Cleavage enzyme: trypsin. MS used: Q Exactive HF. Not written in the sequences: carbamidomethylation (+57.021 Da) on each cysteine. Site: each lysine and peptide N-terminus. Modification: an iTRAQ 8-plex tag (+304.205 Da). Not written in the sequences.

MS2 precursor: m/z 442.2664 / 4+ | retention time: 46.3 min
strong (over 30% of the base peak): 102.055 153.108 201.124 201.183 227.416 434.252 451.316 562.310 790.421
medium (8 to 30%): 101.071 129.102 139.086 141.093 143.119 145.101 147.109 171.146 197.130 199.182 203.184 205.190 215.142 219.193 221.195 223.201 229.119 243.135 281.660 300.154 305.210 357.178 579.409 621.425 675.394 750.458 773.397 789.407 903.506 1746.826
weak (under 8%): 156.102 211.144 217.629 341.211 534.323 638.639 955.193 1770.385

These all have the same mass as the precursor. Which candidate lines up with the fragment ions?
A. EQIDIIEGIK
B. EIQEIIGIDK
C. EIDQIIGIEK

The answer is A.

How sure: confident, 99%
Labelled peaks: 451.316 -> y1+, 621.425 -> y3+, 750.458 -> y4+, 434.252 -> b1+, 562.310 -> b2+, 675.394 -> b3+, 790.421 -> b4+, 903.506 -> b5+, 773.397 -> b4-NH3+, 534.323 -> a2+, 300.154 -> internal-IEG, 357.178 -> internal-QID, 101.071 -> imm. Q, 102.055 -> imm. E, 305.210 -> whole tag